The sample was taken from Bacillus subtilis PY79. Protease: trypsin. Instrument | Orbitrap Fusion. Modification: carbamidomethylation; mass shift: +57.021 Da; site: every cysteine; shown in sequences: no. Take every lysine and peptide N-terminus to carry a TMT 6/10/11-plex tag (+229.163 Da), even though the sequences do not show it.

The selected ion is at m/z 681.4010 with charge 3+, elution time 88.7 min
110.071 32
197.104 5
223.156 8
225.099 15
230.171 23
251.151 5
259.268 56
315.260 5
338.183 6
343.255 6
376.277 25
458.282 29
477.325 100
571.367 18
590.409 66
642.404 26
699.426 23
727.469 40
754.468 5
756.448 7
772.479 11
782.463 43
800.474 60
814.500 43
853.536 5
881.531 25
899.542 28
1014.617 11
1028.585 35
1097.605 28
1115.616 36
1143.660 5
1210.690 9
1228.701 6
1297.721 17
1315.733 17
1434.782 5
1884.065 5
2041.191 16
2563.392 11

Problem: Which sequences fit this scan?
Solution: IDIAGTVESISHITK, 99%

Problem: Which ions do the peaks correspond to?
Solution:
y2: 477.325
y3: 590.409
b6: 800.474
y5: 814.500
b6-H2O: 782.463
y4: 727.469
b9: 1115.616
b8: 1028.585
Imm-H: 110.071
b2: 458.282
b7: 899.542
b9-H2O: 1097.605
b4: 642.404
y1: 376.277
b7-H2O: 881.531
cleaved tag: 230.171
b5: 699.426
b3: 571.367
b11-H2O: 1297.721
b11: 1315.733
internal SH: 225.099
y7: 1014.617
a6: 772.479
b10-H2O: 1210.690
internal HI-CO: 223.156
internal ISH: 338.183
b10: 1228.701
b1: 343.255
y8: 1143.660
internal HI: 251.151
internal SH-CO: 197.104
a1: 315.260
b12-H2O: 1434.782

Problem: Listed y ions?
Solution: y1, y2, y3, y4, y5, y7 and y8.

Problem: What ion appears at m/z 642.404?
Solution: That's b4 at m/z 642.404, in other words the first 4 residues (IDIA), charge 1+.